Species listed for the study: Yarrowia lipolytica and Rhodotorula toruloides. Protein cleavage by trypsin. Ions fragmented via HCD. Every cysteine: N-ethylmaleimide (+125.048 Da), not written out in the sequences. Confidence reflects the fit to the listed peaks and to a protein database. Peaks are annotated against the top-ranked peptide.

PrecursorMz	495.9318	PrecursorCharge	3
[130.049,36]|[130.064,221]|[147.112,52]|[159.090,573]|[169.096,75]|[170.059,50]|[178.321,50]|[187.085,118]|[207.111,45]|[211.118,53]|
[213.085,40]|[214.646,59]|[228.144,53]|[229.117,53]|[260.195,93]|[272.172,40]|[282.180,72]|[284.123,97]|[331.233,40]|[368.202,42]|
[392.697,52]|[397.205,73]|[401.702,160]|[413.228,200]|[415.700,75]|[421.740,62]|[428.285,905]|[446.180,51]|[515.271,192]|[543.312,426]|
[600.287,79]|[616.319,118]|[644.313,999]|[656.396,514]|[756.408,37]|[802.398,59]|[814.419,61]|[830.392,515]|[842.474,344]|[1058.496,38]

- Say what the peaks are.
  y1 (147.112) | y2 (260.195) | y3 (331.233) | y4 (428.285) | y4(2+) (214.646) | y5 (543.312) | y6 (656.396) | y7 (842.474) | y7(2+) (421.740) | b2 (228.144) | b4 (515.271) | b5 (644.313) | b6 (830.392) | b6(2+) (415.700) | b8 (1058.496) | y7-NH3(2+) (413.228) | b2-NH3 (211.118) | a5 (616.319) | a6 (802.398) | internal PA (169.096) | internal DP (213.085) | internal LD (229.117) | internal PAI (282.180) | internal DPA (284.123) | internal LDPA (397.205) | immonium W (159.090)

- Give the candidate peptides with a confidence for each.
  ARWTEWLDPAIK [0.99]

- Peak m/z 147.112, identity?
  Assignment for m/z 147.112: y1, i.e. the last residue (K), charge 1+.

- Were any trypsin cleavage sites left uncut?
  1 missed: after R2.

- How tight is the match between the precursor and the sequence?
  Calculation gives m/z 495.9331, hence an error of -2.7 ppm.

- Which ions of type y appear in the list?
  y1, y2, y3, y4, y5, y6 and y7.